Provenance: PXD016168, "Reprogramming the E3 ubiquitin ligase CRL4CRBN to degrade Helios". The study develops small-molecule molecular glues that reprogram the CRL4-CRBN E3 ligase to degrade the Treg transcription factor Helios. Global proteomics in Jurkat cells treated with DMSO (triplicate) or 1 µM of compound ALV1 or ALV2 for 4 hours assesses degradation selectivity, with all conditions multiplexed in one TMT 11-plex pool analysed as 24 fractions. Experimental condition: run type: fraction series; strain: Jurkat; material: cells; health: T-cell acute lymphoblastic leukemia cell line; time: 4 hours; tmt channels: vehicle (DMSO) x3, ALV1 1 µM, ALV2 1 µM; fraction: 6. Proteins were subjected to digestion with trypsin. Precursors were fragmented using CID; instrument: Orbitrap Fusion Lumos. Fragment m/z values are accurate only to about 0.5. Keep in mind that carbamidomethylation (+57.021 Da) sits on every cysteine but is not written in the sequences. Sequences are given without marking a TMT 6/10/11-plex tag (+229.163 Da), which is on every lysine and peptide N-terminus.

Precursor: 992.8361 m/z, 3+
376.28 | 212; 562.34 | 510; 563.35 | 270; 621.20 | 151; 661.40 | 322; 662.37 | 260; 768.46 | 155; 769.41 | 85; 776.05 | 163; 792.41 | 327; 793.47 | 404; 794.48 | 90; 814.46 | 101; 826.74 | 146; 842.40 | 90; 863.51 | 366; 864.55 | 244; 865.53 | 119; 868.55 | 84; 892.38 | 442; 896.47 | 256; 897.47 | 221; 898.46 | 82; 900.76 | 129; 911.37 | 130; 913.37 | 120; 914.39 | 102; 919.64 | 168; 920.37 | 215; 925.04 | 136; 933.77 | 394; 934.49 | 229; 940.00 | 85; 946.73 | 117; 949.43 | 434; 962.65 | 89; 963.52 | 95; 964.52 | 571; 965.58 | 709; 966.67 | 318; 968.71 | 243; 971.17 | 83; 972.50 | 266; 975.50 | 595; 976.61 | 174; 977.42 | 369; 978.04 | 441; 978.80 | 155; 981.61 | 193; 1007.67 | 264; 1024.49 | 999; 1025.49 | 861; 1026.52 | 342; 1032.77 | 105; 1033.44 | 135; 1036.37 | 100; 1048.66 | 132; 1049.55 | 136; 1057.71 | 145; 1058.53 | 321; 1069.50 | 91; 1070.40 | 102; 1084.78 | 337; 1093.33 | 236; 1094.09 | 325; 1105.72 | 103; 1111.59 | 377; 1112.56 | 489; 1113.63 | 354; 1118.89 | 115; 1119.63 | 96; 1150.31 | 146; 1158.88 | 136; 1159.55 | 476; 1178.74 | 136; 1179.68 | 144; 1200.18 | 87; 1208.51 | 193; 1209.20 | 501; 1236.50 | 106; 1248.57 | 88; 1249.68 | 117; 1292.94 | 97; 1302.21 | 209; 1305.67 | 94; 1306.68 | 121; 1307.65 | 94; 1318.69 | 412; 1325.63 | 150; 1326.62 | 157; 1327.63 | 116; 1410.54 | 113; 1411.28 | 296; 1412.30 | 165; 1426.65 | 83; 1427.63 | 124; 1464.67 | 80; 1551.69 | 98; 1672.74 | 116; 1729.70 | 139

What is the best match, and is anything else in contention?
NYNFQQPGFTSGTGHFTAMVWK (almost certain, 99%)

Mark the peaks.
b6 = 1024.49, y6 = 964.52, y2 = 562.34, b15(2+) = 933.77, y7 = 1111.59, y16(2+) = 977.42, y5 = 863.51, y4 = 792.41, y3 = 661.40, b5 = 896.47, y5 isotope = 864.55, b18(2+) = 1093.33, y1 = 376.28, b20(2+) = 1208.51, y12(2+) = 776.05, b9 isotope = 1326.62, b4 = 768.46, b9 = 1325.63, y13(2+) = 826.74, b17(2+) = 1057.71, y19(2+) = 1178.74, b17-H2O(2+) = 1048.66, y9 = 1305.67, y8 = 1248.57, b4 isotope = 769.41, b10 = 1426.65

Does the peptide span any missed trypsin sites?
No, none.

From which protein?
Golgi-associated plant pathogenesis-related protein 1 (GLIPR2, Q9H4G4), residues 89 to 110.

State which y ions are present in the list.
y1, y2, y3, y4, y5, y6, y7, y8, y9, y12, y13, y16 and y19.

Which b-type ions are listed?
b4, b5, b6, b9, b10, b15, b17, b18 and b20.